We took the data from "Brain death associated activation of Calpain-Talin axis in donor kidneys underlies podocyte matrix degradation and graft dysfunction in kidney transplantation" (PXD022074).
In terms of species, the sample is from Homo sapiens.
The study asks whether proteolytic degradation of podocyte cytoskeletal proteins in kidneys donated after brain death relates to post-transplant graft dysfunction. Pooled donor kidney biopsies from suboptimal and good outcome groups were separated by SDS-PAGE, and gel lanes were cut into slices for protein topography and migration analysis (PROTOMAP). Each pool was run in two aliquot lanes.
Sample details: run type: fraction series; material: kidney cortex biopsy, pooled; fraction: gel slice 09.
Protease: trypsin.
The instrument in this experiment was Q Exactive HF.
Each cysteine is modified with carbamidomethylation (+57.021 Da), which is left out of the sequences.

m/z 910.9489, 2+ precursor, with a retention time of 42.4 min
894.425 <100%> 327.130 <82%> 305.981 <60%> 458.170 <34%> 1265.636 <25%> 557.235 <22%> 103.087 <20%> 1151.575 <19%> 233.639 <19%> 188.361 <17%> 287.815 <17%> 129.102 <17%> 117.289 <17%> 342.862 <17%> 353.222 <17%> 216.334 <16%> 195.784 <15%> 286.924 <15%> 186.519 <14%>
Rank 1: (+26)-QGDMVLEKPYSEATAR
Posterior probability: 40%
Could also be: none found
Observed mass: 1819.883 Da
Ions assigned:
894.425,y8+
1151.575,y10+
327.130,b3+
458.170,b4+
557.235,b5+